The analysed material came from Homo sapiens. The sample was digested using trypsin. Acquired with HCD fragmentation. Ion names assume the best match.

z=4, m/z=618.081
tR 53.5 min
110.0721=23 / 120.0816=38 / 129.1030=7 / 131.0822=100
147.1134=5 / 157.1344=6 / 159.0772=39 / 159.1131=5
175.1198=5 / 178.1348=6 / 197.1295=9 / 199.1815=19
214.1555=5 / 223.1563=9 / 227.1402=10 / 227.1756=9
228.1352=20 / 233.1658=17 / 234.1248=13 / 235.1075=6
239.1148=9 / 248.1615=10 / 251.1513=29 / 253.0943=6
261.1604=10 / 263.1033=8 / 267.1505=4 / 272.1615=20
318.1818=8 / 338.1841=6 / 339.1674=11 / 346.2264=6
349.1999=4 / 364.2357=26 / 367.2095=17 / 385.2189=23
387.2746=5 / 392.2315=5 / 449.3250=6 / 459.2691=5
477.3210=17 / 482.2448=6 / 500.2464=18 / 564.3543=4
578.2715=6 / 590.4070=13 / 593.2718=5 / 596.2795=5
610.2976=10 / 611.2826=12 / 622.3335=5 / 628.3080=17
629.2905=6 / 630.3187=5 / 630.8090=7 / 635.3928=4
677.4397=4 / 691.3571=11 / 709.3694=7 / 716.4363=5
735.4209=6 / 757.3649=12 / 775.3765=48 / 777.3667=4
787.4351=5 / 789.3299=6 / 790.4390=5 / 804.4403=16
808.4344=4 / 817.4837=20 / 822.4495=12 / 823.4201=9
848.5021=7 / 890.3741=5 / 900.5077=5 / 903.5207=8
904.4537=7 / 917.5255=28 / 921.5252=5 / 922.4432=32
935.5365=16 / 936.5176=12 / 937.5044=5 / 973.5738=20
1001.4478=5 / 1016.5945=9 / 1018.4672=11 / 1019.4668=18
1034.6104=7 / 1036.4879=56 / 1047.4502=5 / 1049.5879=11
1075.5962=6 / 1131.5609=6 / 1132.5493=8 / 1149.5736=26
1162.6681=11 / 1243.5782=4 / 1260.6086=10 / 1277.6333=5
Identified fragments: H immonium at 110.0721; F immonium at 120.0816; y_1-H2O at 129.1030; a_2 at 131.0822; y_1 at 147.1134; b_2 at 159.0772; int(II-CO) at 199.1815; int(LH-CO) at 223.1563; int(II) at 227.1756; int(VQ) at 228.1352; int(HT) at 239.1148; y_2 at 248.1615; int(LH) at 251.1513; int(DH) at 253.0943; b_3 at 272.1615; int(HLS) at 338.1841; int(ILH) at 364.2357; y_3-H2O at 367.2095; y_3 at 385.2189; int(IILH) at 477.3210; y_4 at 500.2464; y_5-H2O at 610.2976; y_5-NH3 at 611.2826; y_5 at 628.3080; y_10-H2O++ at 630.3187; y_10-NH3++ at 630.8090; b_6 at 635.3928; y_6-H2O at 757.3649; y_6 at 775.3765; y_7 at 922.4432; y_8-NH3 at 1019.4668; y_8 at 1036.4879; b_11-H2O at 1075.5962; y_9-H2O at 1131.5609; y_9-NH3 at 1132.5493; y_9 at 1149.5736; y_10-NH3 at 1260.6086; y_10 at 1277.6333
Candidates:
1) SAIILHLSNGSVQINFFQDHTK, 0.99
Mods: none; Formula: C111H173N31O33; Monoisotopic mass: 2468.2812 Da; Explained intensity: 59%; Cleavages seen: 13 of 21; Protein match: Serine/threonine-protein kinase PLK1 (PLK1, P53350); Residues: 519-540; Species: Homo sapiens; Neutral mass: 2468.295 Da; Order not shown by the fragments: S1-A2, I4-H6, L7-V12